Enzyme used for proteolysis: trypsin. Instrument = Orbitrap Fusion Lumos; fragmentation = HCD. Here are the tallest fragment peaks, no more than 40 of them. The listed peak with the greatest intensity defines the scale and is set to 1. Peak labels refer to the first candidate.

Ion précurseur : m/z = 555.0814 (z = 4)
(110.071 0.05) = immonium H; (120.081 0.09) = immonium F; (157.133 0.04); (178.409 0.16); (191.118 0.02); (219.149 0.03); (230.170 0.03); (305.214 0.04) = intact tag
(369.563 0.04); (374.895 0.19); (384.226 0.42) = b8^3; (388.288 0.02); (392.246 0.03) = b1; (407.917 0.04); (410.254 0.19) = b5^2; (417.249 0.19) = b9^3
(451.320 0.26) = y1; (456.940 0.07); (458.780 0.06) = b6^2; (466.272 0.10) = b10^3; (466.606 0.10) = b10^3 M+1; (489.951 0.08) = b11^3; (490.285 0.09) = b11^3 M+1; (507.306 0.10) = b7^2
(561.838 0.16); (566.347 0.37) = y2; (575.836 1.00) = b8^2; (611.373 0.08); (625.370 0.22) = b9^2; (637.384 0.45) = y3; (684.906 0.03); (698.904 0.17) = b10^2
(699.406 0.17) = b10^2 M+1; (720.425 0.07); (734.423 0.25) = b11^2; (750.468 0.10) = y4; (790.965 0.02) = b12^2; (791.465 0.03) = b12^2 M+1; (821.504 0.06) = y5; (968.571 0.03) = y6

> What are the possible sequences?
[TMTpro]-SLGTRPPHVFAIADK[TMTpro]
Match confidence: very strong, 99%
Also possible: none in contention

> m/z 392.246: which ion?
What appears at m/z 392.246 is b1, namely the first residue (S), charge 1+.

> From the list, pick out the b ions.
b1, b5, b6, b7, b8, b9, b10, b11 and b12.

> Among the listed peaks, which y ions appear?
y1, y2, y3, y4, y5 and y6.

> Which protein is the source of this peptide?
Unconventional myosin-VI (MYO6, Q9UM54), residues 119 to 133.